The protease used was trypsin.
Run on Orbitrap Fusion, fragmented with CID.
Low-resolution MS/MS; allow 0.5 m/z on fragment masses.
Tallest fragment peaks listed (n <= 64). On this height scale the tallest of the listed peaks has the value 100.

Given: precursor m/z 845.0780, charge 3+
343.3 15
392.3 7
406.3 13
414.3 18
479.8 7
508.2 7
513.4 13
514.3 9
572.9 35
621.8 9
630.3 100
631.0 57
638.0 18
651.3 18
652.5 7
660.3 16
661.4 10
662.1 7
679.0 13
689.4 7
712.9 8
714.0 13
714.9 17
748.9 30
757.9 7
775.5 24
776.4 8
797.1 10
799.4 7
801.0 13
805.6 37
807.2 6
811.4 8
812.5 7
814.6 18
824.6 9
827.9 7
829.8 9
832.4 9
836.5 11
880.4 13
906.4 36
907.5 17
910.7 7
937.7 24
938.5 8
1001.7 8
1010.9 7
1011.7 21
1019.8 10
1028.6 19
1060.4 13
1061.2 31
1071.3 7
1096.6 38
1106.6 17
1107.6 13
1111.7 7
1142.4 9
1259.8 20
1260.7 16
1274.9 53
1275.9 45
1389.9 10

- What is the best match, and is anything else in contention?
  * (+229.16)-VQGHC(+57.02)FGEDPASLMDFVAPAR	99%

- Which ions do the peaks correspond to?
  343.3 y(3) | 406.3 b(5)++ | 414.3 y(4) | 479.8 b(6)++ | 508.2 b(7)++ | 513.4 y(5) | 572.9 b(8)++ | 630.3 b(9)++ | 638.0 y(12)++ | 651.3 b(4) | 652.5 b(4) 13C | 660.3 y(6) | 679.0 b(10)++ | 748.9 b(12)-H2O++ | 757.9 b(12)++ | 775.5 y(7) | 776.4 y(7) 13C | 805.6 b(13)-H2O++ | 811.4 b(5) | 814.6 b(13)++ | 880.4 b(14)++ | 906.4 y(8) | 907.5 y(8) 13C | 937.7 b(15)++ | 1001.7 y(18)-H2O++ or y(9)-H2O | 1019.8 y(9) | 1060.4 b(17)++ | 1106.6 y(10) | 1107.6 y(10) 13C | 1259.8 b(9) | 1260.7 b(9) 13C | 1274.9 y(12) | 1275.9 y(12) 13C | 1389.9 y(13)